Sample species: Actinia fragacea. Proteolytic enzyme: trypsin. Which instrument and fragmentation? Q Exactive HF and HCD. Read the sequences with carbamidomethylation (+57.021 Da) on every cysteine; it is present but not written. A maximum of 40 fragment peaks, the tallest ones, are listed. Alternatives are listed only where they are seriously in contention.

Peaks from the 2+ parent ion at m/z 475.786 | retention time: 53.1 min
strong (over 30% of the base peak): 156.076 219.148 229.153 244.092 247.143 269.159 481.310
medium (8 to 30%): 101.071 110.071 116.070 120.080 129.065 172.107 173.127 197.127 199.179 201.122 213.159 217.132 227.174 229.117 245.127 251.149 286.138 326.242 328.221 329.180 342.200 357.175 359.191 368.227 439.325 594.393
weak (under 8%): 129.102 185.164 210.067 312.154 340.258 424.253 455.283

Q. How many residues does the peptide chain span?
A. 9 residues in total.

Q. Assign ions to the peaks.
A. a2 at 101.071 | imm(H) at 110.071 | b2 at 129.065 | y1 at 156.076 | int LV-CO at 185.164 | int LI-CO at 199.179 | int DL-CO at 201.122 | int LV at 213.159 | int LI at 227.174 | int DL at 229.117 | b3 at 244.092 | y2-H2O at 251.149 | y2 at 269.159 | int GDL at 286.138 | int ILV at 326.242 | a4 at 329.180 | int LIL at 340.258 | int DLI at 342.200 | b4 at 357.175 | y3 at 368.227 | int LILV at 439.325 | int DLIL at 455.283 | y4 at 481.310 | y5 at 594.393

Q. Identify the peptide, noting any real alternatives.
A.
1) AGDLILVIH (99%)

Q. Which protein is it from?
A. Uncharacterized protein LOC116304096 (LOC116304096, A0A6P8IR66, Actinia tenebrosa), residues 30 to 38.

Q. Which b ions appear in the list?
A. b2, b3 and b4.